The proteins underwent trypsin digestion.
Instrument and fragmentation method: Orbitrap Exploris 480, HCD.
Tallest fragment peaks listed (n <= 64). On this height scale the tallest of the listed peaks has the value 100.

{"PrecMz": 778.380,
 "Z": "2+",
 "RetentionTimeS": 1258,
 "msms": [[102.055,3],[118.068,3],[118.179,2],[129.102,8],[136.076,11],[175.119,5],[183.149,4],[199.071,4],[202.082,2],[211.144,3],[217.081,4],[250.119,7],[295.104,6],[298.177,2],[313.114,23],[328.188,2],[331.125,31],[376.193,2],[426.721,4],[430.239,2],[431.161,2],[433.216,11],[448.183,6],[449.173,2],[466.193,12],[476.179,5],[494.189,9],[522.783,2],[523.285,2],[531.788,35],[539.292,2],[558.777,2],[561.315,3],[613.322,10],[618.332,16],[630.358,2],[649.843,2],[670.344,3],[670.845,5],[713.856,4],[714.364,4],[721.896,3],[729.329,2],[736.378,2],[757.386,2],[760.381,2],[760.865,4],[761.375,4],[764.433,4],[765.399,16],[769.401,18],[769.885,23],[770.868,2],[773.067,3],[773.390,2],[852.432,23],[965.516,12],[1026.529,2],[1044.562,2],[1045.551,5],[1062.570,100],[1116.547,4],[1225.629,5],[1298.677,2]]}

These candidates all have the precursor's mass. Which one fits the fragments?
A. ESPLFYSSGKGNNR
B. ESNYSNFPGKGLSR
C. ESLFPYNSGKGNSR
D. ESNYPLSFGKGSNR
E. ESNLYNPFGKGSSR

Option D.

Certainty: 0.99
Identified fragments: 102.055: a1+, 136.076: immonium Y, 175.119: y1+, 183.149: int. PL-CO, 199.071: b2-H2O+, 202.082: int. SN, 211.144: int. PL, 217.081: b2+, 298.177: int. PLS, 313.114: b3-H2O+, 331.125: b3+, 376.193: y3+, 426.721: y8++, 433.216: y4+, 466.193: a4+, 476.179: b4-H2O+, 494.189: b4+, 522.783: y10-H2O++, 523.285: y10-H2O++ M+1, 531.788: y10++, 561.315: y5+, 613.322: y11++, 618.332: y6+, 630.358: int. PLSFGK, 670.344: y12++, 670.845: y12++ M+1, 713.856: y13++, 765.399: y7+, 852.432: y8+, 965.516: y9+, 1044.562: y10-H2O+, 1045.551: y10-NH3+, 1062.570: y10+, 1225.629: y11+